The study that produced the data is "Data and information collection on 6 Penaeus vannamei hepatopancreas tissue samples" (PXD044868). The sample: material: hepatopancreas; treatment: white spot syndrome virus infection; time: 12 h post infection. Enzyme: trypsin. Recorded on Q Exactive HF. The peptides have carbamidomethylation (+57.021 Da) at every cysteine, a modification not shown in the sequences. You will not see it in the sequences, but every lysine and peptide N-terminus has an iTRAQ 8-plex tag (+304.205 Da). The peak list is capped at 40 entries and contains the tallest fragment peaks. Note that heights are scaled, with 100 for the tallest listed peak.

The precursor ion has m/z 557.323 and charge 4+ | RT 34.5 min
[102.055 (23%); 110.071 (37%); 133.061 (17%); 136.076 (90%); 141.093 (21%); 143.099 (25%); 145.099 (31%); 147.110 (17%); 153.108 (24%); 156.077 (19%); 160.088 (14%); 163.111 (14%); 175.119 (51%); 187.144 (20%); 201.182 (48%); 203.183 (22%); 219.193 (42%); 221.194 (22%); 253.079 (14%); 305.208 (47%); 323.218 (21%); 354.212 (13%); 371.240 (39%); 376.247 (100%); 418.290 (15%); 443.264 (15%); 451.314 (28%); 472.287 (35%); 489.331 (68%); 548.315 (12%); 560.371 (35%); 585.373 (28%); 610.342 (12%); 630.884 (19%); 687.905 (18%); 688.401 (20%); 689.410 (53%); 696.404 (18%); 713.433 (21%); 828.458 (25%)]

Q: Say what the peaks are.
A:
175.119 y1+ +R
371.240 y3+ +PV
472.287 y4+ +T
585.373 y5+ +L
713.433 y6+ +Q
828.458 y7+ +D
630.884 y8++ +K
687.905 y9++ +N
376.247 b1+ +A
489.331 b2+ +I
560.371 b3+ +A
689.410 b4+ +E
354.212 y3-NH3+
696.404 y6-NH3+
102.055 imm(E)
136.076 imm(Y)
688.401 y9++ 13C

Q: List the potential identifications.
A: AIAEYNKDQLTPVR (almost certain)

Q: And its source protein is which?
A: F-actin-capping protein subunit alpha (C7M84_018829, A0A3R7QCH9), residues 54 to 67.

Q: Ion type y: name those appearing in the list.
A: y1, y3, y4, y5, y6, y7, y8 and y9.